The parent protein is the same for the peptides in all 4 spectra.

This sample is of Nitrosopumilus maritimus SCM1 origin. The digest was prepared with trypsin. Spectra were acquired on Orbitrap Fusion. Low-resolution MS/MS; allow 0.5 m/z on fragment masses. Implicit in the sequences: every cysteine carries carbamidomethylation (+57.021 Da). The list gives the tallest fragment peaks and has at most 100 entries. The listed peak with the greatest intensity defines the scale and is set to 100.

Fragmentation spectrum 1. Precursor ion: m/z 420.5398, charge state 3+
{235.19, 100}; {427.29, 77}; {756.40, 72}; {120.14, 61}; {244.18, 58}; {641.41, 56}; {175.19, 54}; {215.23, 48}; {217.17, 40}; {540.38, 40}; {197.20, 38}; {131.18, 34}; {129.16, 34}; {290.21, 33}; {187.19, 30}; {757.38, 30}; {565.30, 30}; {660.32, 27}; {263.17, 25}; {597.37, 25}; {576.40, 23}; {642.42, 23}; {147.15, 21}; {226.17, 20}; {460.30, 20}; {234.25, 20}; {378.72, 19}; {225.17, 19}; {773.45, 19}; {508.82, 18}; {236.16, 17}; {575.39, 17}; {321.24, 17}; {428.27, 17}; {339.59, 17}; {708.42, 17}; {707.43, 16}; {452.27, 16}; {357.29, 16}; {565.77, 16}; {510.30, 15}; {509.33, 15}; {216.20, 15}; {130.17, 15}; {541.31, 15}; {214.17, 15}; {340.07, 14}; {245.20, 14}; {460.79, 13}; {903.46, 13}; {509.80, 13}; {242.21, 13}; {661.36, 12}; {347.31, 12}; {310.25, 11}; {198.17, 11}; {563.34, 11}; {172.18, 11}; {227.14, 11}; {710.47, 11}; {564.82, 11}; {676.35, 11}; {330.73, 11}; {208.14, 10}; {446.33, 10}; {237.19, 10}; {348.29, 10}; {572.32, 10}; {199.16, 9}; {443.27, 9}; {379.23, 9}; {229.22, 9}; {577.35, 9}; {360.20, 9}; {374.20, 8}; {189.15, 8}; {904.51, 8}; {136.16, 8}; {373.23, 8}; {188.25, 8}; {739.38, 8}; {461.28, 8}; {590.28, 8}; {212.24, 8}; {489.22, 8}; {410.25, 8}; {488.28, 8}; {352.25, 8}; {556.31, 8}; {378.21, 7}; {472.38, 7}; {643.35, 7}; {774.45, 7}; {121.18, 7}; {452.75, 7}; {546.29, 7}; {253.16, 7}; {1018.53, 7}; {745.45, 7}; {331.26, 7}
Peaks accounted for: 175.19: y1 | 290.21: y2 | 427.29: y3 | 540.38: y4 | 641.41: y5 | 321.24: y5²⁺ | 756.40: y6 | 378.72: y6²⁺ | 903.46: y7 | 452.27: y7²⁺ | 1018.53: y8 | 242.21: b2 | 357.29: b3 | 310.25: b5²⁺ | 410.25: y3-NH3 | 225.17: b2-NH3 | 214.17: a2 or y3²⁺ | 120.14: Imm-F | 428.27: y3 M+1 | 541.31: y4 M+1 | 642.42: y5 M+1 | 757.38: y6 M+1 | 904.51: y7 M+1
Rank 1: LQDFDTLHDR (confident, 99%)

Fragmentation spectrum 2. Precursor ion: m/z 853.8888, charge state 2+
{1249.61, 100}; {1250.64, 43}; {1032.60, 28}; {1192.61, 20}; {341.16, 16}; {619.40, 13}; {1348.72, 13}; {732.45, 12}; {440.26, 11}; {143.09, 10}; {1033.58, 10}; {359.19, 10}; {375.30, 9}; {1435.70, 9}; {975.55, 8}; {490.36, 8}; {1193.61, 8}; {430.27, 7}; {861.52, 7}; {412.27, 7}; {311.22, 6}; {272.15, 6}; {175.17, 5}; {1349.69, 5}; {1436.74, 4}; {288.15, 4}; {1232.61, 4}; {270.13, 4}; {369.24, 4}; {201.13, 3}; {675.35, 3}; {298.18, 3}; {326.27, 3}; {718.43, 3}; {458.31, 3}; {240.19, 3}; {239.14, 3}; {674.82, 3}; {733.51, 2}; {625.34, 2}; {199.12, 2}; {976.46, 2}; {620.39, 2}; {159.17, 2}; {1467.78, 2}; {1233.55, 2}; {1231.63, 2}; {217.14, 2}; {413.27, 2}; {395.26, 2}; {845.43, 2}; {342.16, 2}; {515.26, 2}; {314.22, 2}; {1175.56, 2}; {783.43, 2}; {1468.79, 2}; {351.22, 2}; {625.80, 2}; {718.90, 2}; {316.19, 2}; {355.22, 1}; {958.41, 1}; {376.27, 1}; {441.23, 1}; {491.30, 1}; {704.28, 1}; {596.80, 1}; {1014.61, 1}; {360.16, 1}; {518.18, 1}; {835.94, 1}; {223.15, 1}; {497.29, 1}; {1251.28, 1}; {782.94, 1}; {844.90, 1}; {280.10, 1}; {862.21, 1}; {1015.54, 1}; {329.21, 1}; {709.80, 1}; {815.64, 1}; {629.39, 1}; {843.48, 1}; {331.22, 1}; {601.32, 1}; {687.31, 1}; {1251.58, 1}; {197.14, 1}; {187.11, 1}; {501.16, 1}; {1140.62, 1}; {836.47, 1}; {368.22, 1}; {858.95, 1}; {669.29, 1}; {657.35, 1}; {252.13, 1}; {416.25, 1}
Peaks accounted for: 175.17: y1 | 288.15: y2 | 375.30: y3 | 490.36: y4 | 619.40: y5 | 732.45: y6 | 861.52: y7 | 1032.60: y9 | 1192.61: y10 | 1249.61: y11 | 625.34: y11²⁺ | 1348.72: y12 | 674.82: y12²⁺ | 1435.70: y13 | 718.43: y13²⁺ | 143.09: b2 | 272.15: b3 | 359.19: b4 | 458.31: b5 | 675.35: b7 | 1231.63: y11-H2O | 1232.61: y11-NH3 | 341.16: b4-H2O | 440.26: b5-H2O | 430.27: a5 | 360.16: b4 M+1 | 376.27: y3 M+1 | 441.23: b5-H2O M+1 | 491.30: y4 M+1 | 620.39: y5 M+1 | 733.51: y6 M+1 | 1033.58: y9 M+1 | 1193.61: y10 M+1 | 1233.55: y11-NH3 M+1 | 1250.64: y11 M+1 | 1349.69: y12 M+1 | 1436.74: y13 M+1
Rank 1: AAESVGCGNEIEDSIR (confident, 99%)

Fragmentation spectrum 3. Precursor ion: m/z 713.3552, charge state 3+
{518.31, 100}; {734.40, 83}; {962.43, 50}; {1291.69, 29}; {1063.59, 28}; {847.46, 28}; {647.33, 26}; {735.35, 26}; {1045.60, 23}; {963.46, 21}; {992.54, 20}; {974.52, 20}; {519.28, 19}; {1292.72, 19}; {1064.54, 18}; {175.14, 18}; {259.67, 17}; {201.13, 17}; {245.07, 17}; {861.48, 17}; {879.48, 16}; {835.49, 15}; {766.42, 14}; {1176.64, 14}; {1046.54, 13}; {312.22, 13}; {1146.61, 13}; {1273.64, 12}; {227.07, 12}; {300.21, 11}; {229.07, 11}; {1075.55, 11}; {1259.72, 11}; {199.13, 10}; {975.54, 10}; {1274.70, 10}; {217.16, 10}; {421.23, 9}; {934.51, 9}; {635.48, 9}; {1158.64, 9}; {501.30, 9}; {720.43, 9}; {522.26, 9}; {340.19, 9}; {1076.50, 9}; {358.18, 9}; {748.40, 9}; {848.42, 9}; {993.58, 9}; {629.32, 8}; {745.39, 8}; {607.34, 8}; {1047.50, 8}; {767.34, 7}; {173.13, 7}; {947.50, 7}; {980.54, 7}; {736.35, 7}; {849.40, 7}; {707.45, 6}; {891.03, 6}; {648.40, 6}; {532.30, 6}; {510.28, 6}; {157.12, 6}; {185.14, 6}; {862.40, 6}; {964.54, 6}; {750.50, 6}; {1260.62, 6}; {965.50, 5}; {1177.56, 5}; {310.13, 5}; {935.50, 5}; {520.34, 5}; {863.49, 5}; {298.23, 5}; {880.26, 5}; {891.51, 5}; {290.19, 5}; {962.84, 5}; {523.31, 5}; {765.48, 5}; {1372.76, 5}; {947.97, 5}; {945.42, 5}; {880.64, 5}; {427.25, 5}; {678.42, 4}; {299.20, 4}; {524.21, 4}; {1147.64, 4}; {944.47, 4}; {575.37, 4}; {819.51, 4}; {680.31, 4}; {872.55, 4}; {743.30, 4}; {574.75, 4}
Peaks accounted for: 175.14: y1 | 290.19: y2 | 421.23: y3 | 518.31: y4 | 259.67: y4²⁺ | 647.33: y5 | 734.40: y6 | 847.46: y7 | 962.43: y8 | 1075.55: y9 | 1146.61: y10 | 1259.72: y11 | 1372.76: y12 | 891.03: y16²⁺ | 947.50: y17²⁺ | 245.07: b2 | 358.18: b3 | 629.32: b6 | 766.42: b7 | 879.48: b8 | 992.54: b9 | 1063.59: b10 | 532.30: b10²⁺ | 1176.64: b11 | 1291.69: b12 | 157.12: y1-H2O | 501.30: y4-NH3 | 944.47: y8-H2O | 945.42: y8-NH3 | 227.07: b2-H2O | 340.19: b3-H2O | 748.40: b7-H2O | 861.48: b8-H2O | 974.52: b9-H2O | 1045.60: b10-H2O | 1158.64: b11-H2O | 1273.64: b12-H2O | 217.16: a2 | 519.28: y4 M+1 | 648.40: y5 M+1 | 735.35: y6 M+1 | 767.34: b7 M+1 | 848.42: y7 M+1 | 862.40: b8-H2O M+1 | 975.54: b9-H2O M+1 | 993.58: b9 M+1 | 1046.54: b10-H2O M+1 | 1064.54: b10 M+1 | 1076.50: y9 M+1 | 1147.64: y10 M+1 | 1177.56: b11 M+1 | 1260.62: y11 M+1 | 1274.70: b12-H2O M+1 | 1292.72: b12 M+1
Rank 1: EDIVDGHIIAIDLSEPMDR (confident, 99%)

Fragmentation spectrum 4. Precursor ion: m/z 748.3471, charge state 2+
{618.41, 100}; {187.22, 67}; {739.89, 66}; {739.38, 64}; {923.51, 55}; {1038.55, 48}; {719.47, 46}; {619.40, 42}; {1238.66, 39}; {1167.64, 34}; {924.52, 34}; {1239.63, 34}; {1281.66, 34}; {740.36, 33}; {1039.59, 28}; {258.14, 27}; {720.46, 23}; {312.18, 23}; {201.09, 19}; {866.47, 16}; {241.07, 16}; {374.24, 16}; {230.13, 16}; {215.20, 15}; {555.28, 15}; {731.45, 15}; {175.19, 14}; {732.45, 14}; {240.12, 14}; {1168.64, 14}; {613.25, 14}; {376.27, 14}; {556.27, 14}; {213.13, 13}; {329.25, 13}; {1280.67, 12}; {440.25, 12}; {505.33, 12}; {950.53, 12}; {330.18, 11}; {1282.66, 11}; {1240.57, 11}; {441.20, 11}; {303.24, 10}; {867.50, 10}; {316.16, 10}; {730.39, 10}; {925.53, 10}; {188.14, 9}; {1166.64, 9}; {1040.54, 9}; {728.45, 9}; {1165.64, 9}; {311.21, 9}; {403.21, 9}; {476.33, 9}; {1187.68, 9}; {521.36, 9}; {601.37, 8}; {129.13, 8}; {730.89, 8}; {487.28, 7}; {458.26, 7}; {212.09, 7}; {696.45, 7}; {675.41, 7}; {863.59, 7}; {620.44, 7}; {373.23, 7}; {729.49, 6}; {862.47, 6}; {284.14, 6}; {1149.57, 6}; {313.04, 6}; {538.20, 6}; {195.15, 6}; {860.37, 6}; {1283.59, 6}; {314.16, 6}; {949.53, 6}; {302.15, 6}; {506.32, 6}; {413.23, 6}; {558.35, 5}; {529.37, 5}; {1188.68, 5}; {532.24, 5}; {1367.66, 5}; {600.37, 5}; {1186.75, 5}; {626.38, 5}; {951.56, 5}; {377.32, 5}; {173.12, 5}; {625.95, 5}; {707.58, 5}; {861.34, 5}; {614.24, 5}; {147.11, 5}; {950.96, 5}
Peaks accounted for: 175.19: y1 | 303.24: y2 | 374.24: y3 | 521.36: y4 | 618.41: y5 | 719.47: y6 | 866.47: y7 | 923.51: y8 | 1038.55: y9 | 1167.64: y10 | 1238.66: y11 | 1367.66: y12 | 258.14: b2 | 329.25: b3 | 458.26: b4 | 600.37: y5-H2O | 601.37: y5-NH3 | 1149.57: y10-H2O | 240.12: b2-H2O | 241.07: b2-NH3 | 311.21: b3-H2O | 312.18: b3-NH3 | 440.25: b4-H2O | 555.28: b5-H2O | 613.25: b6-NH3 | 860.37: b8-H2O | 230.13: a2 | 739.38: precursor-H2O²⁺ | 614.24: b6-NH3 M+1 | 619.40: y5 M+1 | 720.46: y6 M+1 | 867.50: y7 M+1 | 924.52: y8 M+1 | 1039.59: y9 M+1 | 1168.64: y10 M+1 | 1239.63: y11 M+1
Rank 1: QEAEDGFTPFAQR (confident, 99%)

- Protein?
  Uncharacterized protein (Nmar_0269, A9A337).

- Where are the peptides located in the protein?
  QEAEDGFTPFAQR (42-54), LQDFDTLHDR (99-108), EDIVDGHIIAIDLSEPMDR (146-164), AAESVGCGNEIEDSIR (269-284).

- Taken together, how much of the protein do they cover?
  They cover 16% of the protein, 58 of its 373 residues.